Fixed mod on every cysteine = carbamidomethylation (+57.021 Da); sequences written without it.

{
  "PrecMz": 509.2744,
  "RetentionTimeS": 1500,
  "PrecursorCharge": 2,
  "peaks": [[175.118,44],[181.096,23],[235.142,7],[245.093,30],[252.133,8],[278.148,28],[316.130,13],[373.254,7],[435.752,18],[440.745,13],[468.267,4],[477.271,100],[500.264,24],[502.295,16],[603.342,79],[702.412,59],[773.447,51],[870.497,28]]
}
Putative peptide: M[Oxidation]PAVTEVVR
Confidence in the match: 99%
Chemical formula: C43H76N12O14S; Measured neutral mass: 1016.534 Da
Fragment assignments: 175.118 y1, 181.096 b2-CH4SO, 245.093 b2, 252.133 b3-CH4SO, 316.130 b3, 373.254 y3, 435.752 y8++, 477.271 prec-CH4SO++, 500.264 prec-H2O++, 502.295 y4, 603.342 y5, 702.412 y6, 773.447 y7, 870.497 y8

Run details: Protease: trypsin. What were the spectra measured on? Q Exactive.